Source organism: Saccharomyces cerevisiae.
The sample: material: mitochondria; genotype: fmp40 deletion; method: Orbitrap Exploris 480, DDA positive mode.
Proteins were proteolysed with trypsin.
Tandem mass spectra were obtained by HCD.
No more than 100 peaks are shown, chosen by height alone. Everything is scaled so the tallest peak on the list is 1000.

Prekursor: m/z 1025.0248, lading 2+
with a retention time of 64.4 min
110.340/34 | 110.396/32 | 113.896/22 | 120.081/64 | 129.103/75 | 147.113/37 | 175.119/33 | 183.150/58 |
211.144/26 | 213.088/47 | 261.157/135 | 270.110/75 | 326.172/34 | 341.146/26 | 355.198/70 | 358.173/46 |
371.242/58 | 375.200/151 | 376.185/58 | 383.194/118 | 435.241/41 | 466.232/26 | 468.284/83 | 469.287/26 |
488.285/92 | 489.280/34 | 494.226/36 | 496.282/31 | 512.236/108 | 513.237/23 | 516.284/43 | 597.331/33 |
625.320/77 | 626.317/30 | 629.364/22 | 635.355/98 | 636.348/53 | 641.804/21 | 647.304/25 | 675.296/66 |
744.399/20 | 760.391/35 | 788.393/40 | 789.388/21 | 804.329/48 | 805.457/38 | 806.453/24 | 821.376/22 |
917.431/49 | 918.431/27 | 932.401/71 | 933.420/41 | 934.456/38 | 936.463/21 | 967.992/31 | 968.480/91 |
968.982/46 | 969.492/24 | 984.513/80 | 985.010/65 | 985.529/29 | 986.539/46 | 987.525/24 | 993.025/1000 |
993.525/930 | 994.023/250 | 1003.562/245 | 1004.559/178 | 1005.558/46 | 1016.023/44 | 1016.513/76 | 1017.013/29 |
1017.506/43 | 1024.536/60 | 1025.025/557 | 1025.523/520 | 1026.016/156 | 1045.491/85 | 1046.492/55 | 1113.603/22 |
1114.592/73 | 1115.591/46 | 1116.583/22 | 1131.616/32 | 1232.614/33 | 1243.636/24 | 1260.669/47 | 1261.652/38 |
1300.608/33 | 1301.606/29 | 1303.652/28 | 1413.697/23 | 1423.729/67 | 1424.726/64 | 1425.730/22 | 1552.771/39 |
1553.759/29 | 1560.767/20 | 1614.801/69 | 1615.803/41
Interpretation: REYLLEELGEAPVDLM[Oxidation]R
Confidence: probable
Chemical formula: C89H145N23O30S
Calculated monoisotopic mass: 2048.0248 Da
Error: +5.0 ppm
Explained intensity: 47%
Bond coverage: 4 of 16
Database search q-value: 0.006
Annotation: y1+ at 175.119, y3-CH4SO+ at 371.242, y3+ at 435.241, parent-CH4SO++ at 993.025, parent-CH4SO++ isotope at 993.525, parent-CH4SO++ 2nd isotope at 994.023, parent-H2O++ at 1016.023, parent-NH3++ at 1016.513, parent-NH3++ isotope at 1017.013, parent++ at 1025.025, parent++ isotope at 1025.523, parent++ 2nd isotope at 1026.016, b10+ at 1232.614, b11+ at 1303.652, b14+ at 1614.801, b14+ isotope at 1615.803